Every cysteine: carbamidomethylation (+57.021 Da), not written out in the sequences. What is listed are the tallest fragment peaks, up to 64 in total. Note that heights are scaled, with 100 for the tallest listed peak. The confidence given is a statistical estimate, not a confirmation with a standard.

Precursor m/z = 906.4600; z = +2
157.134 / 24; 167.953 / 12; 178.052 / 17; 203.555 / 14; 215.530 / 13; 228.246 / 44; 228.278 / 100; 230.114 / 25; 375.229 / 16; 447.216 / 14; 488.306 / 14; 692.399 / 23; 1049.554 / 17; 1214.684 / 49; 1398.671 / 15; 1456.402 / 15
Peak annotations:
* 375.23 = y3
* 488.31 = y4
* 692.40 = y6
* 1049.55 = y9
* 1398.67 = y12
* 230.11 = b3
Best hit: GATLADSFLDEGFLLDK, probable
Modifications: none
Molecular formula: C82H126N18O28
Calculated mass: 1810.8989 Da
Matched intensity: 27%
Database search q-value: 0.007
Neutral mass: 1810.905 Da
Order taken from the database: G1-T3, L4-A5, D6-F8, L9-E11, G12-F13, L15-K17

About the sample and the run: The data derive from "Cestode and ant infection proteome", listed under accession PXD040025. The sample was sourced from Temnothorax nylanderi. Digest: trypsin. Instrument: Q Exactive HF (fragmentation by HCD).